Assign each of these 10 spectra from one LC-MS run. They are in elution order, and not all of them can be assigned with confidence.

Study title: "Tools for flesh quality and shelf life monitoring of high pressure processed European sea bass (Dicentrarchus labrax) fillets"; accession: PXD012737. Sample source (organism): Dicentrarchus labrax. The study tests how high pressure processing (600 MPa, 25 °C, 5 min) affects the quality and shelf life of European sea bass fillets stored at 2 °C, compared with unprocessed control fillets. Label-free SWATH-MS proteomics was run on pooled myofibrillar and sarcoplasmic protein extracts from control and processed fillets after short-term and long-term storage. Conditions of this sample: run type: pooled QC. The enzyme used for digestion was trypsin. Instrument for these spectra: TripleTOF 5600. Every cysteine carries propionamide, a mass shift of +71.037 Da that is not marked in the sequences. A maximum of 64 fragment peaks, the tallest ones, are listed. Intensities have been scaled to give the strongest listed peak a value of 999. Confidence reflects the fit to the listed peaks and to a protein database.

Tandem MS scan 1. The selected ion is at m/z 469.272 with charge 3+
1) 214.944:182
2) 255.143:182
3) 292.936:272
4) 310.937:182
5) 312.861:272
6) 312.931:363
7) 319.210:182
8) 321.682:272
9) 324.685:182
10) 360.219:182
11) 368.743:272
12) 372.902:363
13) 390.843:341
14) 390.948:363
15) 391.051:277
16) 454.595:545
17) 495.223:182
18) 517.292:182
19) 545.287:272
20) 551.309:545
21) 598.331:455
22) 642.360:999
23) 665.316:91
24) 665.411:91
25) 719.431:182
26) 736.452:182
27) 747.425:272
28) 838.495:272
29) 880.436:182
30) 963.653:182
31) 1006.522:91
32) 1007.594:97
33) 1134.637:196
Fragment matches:
y6: 642.360
y6²⁺: 321.682
b10²⁺: 517.292
b11: 1134.637
y2-NH3: 255.143
b5-NH3: 551.309
b6-NH3²⁺: 324.685
b7-NH3: 747.425
Top hit: SRRPAPVPTATPR, 0.75

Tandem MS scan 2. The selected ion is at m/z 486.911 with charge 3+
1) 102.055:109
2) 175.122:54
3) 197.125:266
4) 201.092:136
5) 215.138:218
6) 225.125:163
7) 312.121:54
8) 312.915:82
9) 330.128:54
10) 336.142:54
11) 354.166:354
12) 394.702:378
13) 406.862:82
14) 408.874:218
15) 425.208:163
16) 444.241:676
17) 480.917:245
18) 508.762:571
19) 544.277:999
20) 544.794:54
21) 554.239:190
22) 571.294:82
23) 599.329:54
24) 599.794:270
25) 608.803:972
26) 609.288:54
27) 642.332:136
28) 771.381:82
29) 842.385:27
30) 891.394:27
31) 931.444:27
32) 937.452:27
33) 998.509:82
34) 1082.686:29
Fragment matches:
y1: 175.122
y6²⁺: 394.702
y7²⁺: 444.241
y8²⁺: 508.762
y9²⁺: 544.277
y10²⁺: 608.803
y4-NH3: 571.294
y5-NH3: 642.332
y6-NH3: 771.381
y8-H2O: 998.509
y10-H2O²⁺: 599.794
b2-H2O: 225.125
b3-H2O: 354.166
b4-H2O: 425.208
b5-H2O: 554.239
a1: 102.055
a2: 215.138
precursor-H2O³⁺: 480.917
Top hit: ELEAEVEAEQRR, 0.98
Intensity explained: 82%

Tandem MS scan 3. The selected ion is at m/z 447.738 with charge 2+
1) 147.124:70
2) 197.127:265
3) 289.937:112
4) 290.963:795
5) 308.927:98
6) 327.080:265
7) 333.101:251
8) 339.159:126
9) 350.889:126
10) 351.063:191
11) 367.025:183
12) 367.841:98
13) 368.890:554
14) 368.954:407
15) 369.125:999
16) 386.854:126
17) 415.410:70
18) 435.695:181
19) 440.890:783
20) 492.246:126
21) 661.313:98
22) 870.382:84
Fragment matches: nothing assigned
Top hit: not identified

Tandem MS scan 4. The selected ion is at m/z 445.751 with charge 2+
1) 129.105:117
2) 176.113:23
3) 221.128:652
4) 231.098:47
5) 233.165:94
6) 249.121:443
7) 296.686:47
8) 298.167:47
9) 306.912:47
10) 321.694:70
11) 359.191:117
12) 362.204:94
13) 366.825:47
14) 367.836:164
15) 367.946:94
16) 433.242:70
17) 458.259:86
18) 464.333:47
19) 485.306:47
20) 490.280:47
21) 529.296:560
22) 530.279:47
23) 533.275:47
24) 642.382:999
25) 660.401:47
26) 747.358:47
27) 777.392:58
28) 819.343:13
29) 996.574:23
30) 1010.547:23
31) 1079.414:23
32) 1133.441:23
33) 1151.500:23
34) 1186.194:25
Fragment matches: nothing assigned
Top hit: no reliable match

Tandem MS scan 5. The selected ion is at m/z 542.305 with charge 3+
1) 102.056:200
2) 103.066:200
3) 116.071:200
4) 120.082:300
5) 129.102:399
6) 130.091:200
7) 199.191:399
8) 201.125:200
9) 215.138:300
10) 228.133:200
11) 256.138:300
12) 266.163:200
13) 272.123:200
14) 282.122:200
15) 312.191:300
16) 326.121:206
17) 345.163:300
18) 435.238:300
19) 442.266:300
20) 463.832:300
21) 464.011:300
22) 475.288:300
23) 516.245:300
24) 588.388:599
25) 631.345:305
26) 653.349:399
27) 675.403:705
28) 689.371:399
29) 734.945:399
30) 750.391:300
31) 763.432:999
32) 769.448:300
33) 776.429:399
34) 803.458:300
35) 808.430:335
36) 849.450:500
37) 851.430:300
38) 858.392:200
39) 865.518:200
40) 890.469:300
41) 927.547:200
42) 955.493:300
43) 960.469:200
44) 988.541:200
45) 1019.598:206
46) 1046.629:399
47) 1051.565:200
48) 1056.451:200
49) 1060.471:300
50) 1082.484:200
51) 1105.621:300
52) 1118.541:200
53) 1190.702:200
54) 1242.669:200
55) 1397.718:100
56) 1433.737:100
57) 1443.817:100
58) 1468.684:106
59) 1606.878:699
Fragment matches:
y4: 475.288
y6: 675.403
y14²⁺: 763.432
b8: 849.450
b13²⁺: 689.371
y2-NH3²⁺: 116.071
a2: 129.102
internal-LLNT: 442.266
Top hit: VGLLHSQNTSLLNTK, 0.30; else VGLLHSQNTSLINTK, 0.30
The sequence fits with Ile and with Leu.

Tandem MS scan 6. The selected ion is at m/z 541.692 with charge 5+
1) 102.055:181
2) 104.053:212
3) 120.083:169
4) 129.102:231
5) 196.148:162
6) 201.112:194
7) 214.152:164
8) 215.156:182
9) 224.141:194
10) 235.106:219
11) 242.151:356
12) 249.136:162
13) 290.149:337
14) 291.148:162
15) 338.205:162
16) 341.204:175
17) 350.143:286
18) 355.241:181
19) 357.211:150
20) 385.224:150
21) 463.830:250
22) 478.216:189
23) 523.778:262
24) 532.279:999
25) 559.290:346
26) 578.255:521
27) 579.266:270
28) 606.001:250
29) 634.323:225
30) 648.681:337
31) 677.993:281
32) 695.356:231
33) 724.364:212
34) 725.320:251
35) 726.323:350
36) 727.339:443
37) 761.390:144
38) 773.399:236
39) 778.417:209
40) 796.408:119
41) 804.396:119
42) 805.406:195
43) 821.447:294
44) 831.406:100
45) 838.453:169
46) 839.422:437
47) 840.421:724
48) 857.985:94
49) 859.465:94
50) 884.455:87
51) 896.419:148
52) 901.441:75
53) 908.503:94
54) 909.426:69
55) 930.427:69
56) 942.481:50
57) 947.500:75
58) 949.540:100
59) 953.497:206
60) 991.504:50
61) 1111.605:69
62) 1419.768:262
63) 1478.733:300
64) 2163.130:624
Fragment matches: nothing assigned
Top hit: unidentified

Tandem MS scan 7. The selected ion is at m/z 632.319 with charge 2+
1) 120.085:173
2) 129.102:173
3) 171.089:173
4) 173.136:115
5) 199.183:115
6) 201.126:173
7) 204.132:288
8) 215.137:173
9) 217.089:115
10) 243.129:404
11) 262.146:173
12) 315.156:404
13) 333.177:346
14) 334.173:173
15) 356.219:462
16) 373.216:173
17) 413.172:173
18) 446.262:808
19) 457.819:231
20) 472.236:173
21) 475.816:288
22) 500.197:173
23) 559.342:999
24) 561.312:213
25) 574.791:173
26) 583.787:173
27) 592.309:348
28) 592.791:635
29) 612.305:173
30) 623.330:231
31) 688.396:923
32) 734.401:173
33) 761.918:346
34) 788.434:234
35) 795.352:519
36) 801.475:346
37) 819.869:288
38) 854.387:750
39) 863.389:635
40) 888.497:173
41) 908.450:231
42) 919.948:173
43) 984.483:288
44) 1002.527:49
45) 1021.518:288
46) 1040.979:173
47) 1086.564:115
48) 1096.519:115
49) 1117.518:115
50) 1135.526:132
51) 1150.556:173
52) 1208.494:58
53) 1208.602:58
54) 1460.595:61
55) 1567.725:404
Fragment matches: nothing assigned
Top hit: not identified

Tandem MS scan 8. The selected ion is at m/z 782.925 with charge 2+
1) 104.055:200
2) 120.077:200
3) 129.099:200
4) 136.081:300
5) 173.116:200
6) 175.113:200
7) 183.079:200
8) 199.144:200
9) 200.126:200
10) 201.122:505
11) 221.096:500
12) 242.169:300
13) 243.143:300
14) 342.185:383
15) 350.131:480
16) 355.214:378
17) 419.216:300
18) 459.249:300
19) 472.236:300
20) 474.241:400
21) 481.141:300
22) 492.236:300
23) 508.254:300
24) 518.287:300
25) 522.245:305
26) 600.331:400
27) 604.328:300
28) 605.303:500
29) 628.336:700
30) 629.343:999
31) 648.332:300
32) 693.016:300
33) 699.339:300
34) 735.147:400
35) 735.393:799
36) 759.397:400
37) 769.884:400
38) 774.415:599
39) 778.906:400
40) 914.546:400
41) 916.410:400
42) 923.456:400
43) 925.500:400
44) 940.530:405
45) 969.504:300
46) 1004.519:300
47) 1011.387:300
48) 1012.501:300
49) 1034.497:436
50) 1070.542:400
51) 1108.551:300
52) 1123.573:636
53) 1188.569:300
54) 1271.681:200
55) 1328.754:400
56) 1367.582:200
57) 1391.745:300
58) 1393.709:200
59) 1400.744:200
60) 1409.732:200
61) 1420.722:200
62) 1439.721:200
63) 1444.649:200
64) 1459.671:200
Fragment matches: nothing assigned
Top hit: no reliable match

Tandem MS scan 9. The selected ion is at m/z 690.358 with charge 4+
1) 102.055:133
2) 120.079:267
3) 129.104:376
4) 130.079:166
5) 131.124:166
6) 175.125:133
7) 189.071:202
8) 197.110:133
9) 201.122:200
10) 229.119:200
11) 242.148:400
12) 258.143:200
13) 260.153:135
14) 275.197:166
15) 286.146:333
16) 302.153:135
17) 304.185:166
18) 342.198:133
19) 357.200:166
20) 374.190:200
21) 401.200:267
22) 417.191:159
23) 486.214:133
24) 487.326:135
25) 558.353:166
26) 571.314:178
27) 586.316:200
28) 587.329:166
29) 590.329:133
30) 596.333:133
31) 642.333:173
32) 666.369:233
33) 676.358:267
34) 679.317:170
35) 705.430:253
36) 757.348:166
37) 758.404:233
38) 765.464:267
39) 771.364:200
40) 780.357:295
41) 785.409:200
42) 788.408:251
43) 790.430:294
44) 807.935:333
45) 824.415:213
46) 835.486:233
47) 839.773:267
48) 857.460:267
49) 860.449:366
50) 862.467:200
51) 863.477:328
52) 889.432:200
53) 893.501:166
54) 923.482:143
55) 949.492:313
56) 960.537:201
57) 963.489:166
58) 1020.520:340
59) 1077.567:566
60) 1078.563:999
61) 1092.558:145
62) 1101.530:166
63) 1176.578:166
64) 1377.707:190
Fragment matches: nothing assigned
Top hit: unassigned

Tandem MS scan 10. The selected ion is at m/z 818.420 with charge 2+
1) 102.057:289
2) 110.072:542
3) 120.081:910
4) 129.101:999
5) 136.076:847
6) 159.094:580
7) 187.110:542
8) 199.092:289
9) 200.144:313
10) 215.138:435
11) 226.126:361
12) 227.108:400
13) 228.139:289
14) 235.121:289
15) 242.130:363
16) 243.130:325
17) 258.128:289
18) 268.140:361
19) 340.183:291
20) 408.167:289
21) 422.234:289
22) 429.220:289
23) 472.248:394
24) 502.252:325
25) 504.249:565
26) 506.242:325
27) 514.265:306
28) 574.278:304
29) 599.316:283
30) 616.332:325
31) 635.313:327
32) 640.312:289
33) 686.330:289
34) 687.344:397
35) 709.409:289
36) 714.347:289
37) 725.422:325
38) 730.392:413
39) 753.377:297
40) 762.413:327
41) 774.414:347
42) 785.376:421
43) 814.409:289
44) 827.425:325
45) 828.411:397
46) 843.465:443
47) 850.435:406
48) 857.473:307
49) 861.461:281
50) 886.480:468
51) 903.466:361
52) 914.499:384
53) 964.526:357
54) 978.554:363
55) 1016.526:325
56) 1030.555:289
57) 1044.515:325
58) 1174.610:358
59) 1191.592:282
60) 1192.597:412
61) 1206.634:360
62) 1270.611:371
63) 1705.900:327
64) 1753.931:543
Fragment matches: nothing assigned
Top hit: none found